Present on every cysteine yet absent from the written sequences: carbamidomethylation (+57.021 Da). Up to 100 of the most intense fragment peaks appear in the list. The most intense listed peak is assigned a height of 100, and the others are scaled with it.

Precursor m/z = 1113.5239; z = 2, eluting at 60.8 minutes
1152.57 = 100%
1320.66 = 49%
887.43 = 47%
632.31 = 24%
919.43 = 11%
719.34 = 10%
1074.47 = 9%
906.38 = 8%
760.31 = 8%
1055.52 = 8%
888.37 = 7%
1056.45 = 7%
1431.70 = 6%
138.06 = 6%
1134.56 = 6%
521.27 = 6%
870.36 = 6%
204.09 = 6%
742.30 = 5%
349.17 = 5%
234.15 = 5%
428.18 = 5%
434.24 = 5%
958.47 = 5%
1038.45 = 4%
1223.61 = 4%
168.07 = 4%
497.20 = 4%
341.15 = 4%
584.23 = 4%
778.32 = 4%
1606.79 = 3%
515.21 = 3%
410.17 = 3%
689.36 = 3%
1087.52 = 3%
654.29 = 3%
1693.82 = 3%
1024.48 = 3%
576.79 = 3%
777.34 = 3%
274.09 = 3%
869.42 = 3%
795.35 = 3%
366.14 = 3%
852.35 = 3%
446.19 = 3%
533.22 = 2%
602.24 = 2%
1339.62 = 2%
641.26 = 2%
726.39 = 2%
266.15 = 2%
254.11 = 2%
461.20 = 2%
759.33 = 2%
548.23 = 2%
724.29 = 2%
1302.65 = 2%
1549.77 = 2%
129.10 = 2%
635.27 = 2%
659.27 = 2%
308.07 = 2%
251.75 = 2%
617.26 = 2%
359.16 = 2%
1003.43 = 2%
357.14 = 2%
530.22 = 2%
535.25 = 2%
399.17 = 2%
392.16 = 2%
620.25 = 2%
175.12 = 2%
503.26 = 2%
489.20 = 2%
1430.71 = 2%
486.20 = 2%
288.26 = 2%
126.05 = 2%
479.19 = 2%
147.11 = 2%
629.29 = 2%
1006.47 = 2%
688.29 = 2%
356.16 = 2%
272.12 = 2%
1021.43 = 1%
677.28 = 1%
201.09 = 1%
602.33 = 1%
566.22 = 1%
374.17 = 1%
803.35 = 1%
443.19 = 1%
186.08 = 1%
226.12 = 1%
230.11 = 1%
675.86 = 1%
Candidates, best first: {"EAASSSSGTQPAPPAPASPWDSK": "99%"}
Formula: C95H144N26O36
Monoisotopic mass: 2225.0237 Da
Protein match: Splicing factor, arginine/serine-rich 19 (SCAF1, Q9H7N4)
Residues: 531-553
Stretches of unproven order: E1-A2, P16-A17
Ions assigned:
* 147.11 = y1
* 234.15 = y2
* 349.17 = y3
* 535.25 = y4
* 632.31 = y5
* 719.34 = y6
* 887.43 = y8
* 958.47 = y9
* 1055.52 = y10
* 1152.57 = y11
* 576.79 = y11++
* 1223.61 = y12
* 1320.66 = y13
* 1549.77 = y15
* 1606.79 = y16
* 1693.82 = y17
* 201.09 = b2
* 272.12 = b3
* 359.16 = b4
* 446.19 = b5
* 533.22 = b6
* 620.25 = b7
* 677.28 = b8
* 778.32 = b9
* 906.38 = b10
* 1003.43 = b11
* 1074.47 = b12
* 1339.62 = b15
* 129.10 = y1-H2O
* 869.42 = y8-H2O
* 1134.56 = y11-H2O
* 1302.65 = y13-H2O
* 1430.71 = y14-H2O
* 1431.70 = y14-NH3
* 254.11 = b3-H2O
* 341.15 = b4-H2O
* 428.18 = b5-H2O
* 515.21 = b6-H2O
* 602.24 = b7-H2O
* 659.27 = b8-H2O
* 760.31 = b9-H2O
* 888.37 = b10-H2O
* 226.12 = QP internal
* 230.11 = TQ internal
* 266.15 = PAP internal
* 374.17 = SGTQ internal
* 399.17 = PWD internal
* 434.24 = PAPPA internal
* 486.20 = SPWD internal
* 521.27 = PPAPAS internal
* 654.29 = PASPWD internal

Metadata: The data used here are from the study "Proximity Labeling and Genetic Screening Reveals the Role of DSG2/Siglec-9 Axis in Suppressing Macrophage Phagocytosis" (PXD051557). The analysed material came from Homo sapiens. Experimental condition: strain: A375 melanoma cell line; material: cells; extract: streptavidin enrichment of biotinylated proteins. Proteolysis: trypsin. MS instrument: Q Exactive | fragmentation: HCD.